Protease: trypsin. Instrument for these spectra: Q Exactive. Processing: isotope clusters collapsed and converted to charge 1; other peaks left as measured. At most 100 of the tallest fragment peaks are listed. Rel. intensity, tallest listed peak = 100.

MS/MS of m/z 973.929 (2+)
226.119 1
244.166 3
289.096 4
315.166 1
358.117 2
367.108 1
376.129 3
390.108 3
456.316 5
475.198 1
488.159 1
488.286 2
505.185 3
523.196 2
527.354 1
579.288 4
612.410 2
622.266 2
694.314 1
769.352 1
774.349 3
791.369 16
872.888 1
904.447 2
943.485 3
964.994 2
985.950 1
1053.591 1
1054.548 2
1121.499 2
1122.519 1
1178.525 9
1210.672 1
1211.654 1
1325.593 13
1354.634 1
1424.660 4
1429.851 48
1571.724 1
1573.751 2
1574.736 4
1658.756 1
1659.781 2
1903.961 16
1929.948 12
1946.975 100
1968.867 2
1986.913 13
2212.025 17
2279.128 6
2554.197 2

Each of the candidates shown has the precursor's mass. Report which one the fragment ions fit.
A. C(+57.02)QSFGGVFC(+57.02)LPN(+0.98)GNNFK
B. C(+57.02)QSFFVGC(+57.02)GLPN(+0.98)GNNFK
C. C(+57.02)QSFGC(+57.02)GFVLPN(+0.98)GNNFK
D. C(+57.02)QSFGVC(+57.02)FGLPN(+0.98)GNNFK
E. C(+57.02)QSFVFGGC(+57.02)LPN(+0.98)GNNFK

E = C(+57.02)QSFVFGGC(+57.02)LPN(+0.98)GNNFK. Matched b and y ions stand at 10 for A, 12 for B, 10 for C, 10 for D and 14 for E.

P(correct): 0.95
Explained peaks:
579.288: y5
694.314: y6
791.369: y7
904.447: y8
1121.499: y10
1178.525: y11
1325.593: y12
1424.660: y13
1571.724: y14
1658.756: y15
289.096: b2
376.129: b3
523.196: b4
622.266: b5
774.349: y7-NH3
358.117: b3-H2O
505.185: b4-H2O